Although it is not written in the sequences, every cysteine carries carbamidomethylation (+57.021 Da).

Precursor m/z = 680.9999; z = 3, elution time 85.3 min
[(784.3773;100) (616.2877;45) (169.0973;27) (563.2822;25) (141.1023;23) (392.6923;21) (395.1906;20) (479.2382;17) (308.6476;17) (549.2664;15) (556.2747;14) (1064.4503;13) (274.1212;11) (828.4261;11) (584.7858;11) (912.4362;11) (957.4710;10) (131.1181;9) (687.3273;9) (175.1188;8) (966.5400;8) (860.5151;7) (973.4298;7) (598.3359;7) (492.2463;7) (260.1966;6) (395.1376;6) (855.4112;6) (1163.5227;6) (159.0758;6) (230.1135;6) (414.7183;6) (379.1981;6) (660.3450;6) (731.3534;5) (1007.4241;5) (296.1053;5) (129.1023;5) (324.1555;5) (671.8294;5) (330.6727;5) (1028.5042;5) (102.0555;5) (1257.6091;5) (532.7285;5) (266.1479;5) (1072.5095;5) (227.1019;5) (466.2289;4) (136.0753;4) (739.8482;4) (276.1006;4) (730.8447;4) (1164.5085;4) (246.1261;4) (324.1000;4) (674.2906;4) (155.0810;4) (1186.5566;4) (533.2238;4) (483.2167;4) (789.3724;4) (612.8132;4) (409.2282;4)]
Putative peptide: APPEPAPPAEATGAPAPSRPC 98%
Formula: C88H137N25O29S
Calculated monoisotopic mass: 2039.9735 Da
Mass error: +2.2 ppm
Taxon: Homo sapiens
Precursor neutral mass: 2039.978 Da
Stretches of unproven order: A1-P2, P7-A9, P17-R19, P20-C21
Peak labels:
276.1006,y2
616.2877,y5
308.6476,y5(2+)
687.3273,y6
784.3773,y7
392.6923,y7(2+)
855.4112,y8
912.4362,y9
739.8482,y15(2+)
169.0973,b2
266.1479,b3
395.1906,b4
492.2463,b5
563.2822,b6
828.4261,b9
957.4710,b10
1028.5042,b11
1257.6091,b14
730.8447,y15-H2O(2+)
141.1023,a2
159.0758,internal TG
227.1019,internal PE
230.1135,internal ATG
324.1555,internal PPE
466.2289,internal PPAEA
102.0555,imm E

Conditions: Taxon: Homo sapiens. The sample: material: colorectal tissue, microdissected cells (FFPE); clinical group: adenoma. Precursor fragmentation: HCD.